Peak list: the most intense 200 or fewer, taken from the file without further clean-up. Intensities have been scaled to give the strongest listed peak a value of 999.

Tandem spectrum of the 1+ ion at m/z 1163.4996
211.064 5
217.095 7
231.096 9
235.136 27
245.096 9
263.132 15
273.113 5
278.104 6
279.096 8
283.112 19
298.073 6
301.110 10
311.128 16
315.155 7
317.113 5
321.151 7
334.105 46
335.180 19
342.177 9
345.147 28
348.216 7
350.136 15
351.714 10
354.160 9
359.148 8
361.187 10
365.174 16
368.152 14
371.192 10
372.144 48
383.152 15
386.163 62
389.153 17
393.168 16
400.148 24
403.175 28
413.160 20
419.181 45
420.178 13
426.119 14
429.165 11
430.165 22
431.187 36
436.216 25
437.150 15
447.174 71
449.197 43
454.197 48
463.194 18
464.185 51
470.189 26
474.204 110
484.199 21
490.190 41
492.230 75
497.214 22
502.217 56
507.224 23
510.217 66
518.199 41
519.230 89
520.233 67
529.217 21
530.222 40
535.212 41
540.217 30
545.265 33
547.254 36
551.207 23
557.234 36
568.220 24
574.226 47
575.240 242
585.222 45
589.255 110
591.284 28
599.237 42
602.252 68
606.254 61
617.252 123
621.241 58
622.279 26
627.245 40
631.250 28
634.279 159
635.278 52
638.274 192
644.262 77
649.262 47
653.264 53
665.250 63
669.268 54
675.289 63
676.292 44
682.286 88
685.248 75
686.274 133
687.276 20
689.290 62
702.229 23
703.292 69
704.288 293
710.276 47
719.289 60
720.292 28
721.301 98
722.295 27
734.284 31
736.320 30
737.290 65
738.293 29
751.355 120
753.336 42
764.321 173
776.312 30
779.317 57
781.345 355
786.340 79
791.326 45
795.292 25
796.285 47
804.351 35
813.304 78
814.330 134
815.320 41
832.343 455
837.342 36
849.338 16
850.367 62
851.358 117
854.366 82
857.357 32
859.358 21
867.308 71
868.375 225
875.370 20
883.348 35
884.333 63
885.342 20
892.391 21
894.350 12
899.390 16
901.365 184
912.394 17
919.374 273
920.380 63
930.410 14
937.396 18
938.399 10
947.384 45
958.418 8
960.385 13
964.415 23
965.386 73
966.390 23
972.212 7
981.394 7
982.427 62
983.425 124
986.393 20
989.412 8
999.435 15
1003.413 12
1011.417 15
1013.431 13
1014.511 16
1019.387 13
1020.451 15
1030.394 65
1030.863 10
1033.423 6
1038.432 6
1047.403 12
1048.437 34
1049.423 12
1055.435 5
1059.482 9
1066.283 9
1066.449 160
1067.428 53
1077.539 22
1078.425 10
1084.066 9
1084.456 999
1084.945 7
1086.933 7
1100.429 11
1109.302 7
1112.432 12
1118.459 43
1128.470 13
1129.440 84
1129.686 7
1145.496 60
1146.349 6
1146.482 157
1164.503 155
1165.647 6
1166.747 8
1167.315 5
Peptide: YVADANFSNY
Confidence: very high
Modifications: none; Bonds covered: 7 of 9; From protein: Terminal nucleotidyltransferase 5A (TENT5A, Q96IP4); Residues: 410-419; Organism: Homo sapiens; Precursor neutral mass: 1162.492 Da; Order not fixed by the main ion series: Y1-V2, A3-D4
Peak annotations: b2 at 263.132 | int. DAN at 301.110 | int. ADAN at 372.144 | y3 at 383.152 | int. ANFS at 420.178 | b4 at 449.197 | int. NFSN at 463.194 | b5-H2O at 502.217 | y4 at 530.222 | b6-NH3 at 617.252 | y5-NH3 at 627.245 | b6 at 634.279 | b6 isotope at 635.278 | y5 at 644.262 | b7-NH3 at 764.321 | b7 at 781.345 | y7-NH3 at 813.304 | b8-H2O at 850.367 | b8-NH3 at 851.358 | b8 at 868.375 | y8-H2O at 883.348 | y8-NH3 at 884.333 | y8-NH3 isotope at 885.342 | y8 at 901.365 | b9-H2O at 964.415 | b9-NH3 at 965.386 | b9-NH3 isotope at 966.390 | b9 at 982.427 | precursor-H2O at 1145.496 | precursor-NH3 at 1146.482

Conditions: This sample is of Homo sapiens origin. Sample details: material: pleural effusion cells; clinical group: epithelioid malignant pleural mesothelioma; extract: HLA class I peptides (W6/32 immunoprecipitation). Protease digestion: not performed. Which instrument? Bruker Daltonics timsTOF series.